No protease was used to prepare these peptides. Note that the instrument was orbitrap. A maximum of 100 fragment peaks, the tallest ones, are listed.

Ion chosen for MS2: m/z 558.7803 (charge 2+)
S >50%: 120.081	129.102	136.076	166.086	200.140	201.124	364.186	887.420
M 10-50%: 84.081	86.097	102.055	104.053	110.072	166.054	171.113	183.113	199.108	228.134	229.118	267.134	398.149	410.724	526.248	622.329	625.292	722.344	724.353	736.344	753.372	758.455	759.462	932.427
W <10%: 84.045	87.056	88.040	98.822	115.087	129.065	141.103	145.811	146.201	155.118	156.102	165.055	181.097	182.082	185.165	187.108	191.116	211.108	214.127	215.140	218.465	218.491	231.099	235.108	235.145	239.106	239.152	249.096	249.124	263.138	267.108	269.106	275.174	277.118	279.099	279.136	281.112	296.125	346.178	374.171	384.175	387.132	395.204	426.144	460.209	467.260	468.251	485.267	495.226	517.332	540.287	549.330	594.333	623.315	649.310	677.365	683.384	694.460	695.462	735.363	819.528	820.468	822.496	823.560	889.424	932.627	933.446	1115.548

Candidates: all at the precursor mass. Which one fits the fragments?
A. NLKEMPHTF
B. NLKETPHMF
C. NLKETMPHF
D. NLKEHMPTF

The answer is D. The b and y ions that match come to 5 for A, 6 for B, 4 for C and 9 for D.

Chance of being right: 0.99
Fragment matches: 84.05 is immonium E-18, 84.08 is immonium K-17, 86.10 is immonium L/I, 87.06 is a1, 102.06 is immonium E, 104.05 is immonium M, 110.07 is immonium H, 120.08 is immonium F, 166.09 is y1, 200.14 is a2, 211.11 is b2-17, 228.13 is b2, 249.12 is y2-18, 267.13 is y2, 346.18 is y3-18, 364.19 is y3, 395.20 is internal-KEH, 398.15 is internal-EHM, 467.26 is b4-18, 485.27 is b4, 495.23 is y4, 526.25 is internal-KEHM, 594.33 is a5, 622.33 is b5, 735.36 is b6-18, 736.34 is b6-17, 753.37 is b6, 889.42 is y7